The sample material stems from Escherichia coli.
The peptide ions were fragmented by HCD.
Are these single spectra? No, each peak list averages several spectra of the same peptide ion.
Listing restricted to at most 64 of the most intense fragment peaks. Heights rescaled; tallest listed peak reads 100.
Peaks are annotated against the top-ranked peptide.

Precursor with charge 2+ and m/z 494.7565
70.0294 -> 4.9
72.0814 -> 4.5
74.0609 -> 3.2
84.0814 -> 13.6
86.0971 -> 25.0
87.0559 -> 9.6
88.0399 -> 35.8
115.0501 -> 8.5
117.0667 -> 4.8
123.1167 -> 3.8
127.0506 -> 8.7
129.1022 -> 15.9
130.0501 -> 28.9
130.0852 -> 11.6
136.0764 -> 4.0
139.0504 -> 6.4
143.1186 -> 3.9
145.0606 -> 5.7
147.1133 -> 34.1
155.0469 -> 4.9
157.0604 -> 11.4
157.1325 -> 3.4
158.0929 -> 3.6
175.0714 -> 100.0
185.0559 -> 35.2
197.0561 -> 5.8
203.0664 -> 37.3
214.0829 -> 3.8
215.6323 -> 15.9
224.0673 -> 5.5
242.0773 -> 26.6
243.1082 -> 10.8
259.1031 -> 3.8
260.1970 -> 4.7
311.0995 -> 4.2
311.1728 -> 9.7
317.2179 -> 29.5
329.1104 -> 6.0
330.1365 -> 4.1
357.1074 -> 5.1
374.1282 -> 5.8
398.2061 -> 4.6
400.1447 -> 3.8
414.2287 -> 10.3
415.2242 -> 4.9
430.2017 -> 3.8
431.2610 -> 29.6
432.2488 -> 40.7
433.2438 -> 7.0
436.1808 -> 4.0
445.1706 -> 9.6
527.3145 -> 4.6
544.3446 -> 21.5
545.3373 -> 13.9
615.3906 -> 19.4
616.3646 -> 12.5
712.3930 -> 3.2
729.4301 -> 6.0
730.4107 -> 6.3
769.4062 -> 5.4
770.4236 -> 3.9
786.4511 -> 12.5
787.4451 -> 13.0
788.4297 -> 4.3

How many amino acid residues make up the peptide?
Residue count: 10.

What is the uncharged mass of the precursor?
987.498 Da. Working: subtract the proton mass 1.00728 from the m/z, then multiply by 2.

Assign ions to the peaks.
147.1133 = y1 +K, 260.1970 = y2 +I, 317.2179 = y3 +G, 431.2610 = y4 +N, 544.3446 = y5 +I, 615.3906 = y6 +A, 729.4301 = y7 +N, 786.4511 = y8 +G, 203.0664 = b2 +DS, 374.1282 = b4 +GN, 445.1706 = b5 +A, 129.1022 = y1-H2O, 130.0852 = y1-NH3, 414.2287 = y4-NH3, 527.3145 = y5-NH3, 712.3930 = y7-NH3, 185.0559 = b2-H2O, 242.0773 = b3-H2O, 357.1074 = b4-NH3, 88.0399 = a1, 175.0714 = a2, 117.0667 = SG-CO internal, 127.0506 = SG-H2O internal, 145.0606 = SG internal, 243.1082 = GNA internal, 259.1031 = SGN internal, 330.1365 = SGNA internal, 84.0814 = immonium K-NH3, 86.0971 = immonium L/I, 87.0559 = immonium N

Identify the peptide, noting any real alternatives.
DSGNAINGIK, probability 99%

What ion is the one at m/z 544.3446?
m/z 544.3446 is identified as y5, representing the last 5 residues (INGIK), charge 1+.

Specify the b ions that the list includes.
b2, b4 and b5.